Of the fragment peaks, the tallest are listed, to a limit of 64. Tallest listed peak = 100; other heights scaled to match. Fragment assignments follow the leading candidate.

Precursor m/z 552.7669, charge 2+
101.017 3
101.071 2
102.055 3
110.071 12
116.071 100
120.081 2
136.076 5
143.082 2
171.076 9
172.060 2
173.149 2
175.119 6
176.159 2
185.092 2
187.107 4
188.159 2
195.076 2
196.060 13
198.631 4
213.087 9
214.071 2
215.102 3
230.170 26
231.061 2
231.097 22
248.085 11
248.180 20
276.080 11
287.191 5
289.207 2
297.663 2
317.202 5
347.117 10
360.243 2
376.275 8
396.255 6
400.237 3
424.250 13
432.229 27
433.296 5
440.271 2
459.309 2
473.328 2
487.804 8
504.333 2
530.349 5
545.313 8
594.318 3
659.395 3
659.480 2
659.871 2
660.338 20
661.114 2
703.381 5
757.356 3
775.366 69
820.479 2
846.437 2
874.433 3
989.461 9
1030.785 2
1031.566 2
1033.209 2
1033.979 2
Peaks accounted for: 116.071 (y1+), 187.107 (internal DV-CO), 213.087 (y2-H2O+), 215.102 (internal DV), 230.170 (intact tag), 231.061 (internal DD), 231.097 (y2+), 289.207 (a1+), 317.202 (b1+), 432.229 (b2+), 545.313 (b3+), 660.338 (b4+), 757.356 (b5-H2O+), 775.366 (b5+), 846.437 (a6+), 874.433 (b6+), 989.461 (b7+)
Peptide call: [TMT6plex]-SDLDDVDP
Match confidence: 99%
Lower-ranked matches: none found
PTMs: a TMT 6/10/11-plex tag on the N-terminus | Monoisotopic mass: 1103.5185 Da | Error: +0.6 ppm | Share of listed intensity explained: 59% | Backbone bonds with an ion: 7 of 7 | From protein: Ubiquitin carboxyl-terminal hydrolase 24 (Usp24, B1AY13) | Precursor neutral mass: 1103.519 Da

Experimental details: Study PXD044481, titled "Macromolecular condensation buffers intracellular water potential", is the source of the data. This sample is of Mus musculus origin. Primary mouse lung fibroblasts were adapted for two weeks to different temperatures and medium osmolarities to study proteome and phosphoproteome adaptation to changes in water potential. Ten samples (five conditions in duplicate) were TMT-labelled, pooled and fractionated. The proteins were cleaved with trypsin. For these measurements the instrument was Q Exactive and fragmentation was done by HCD.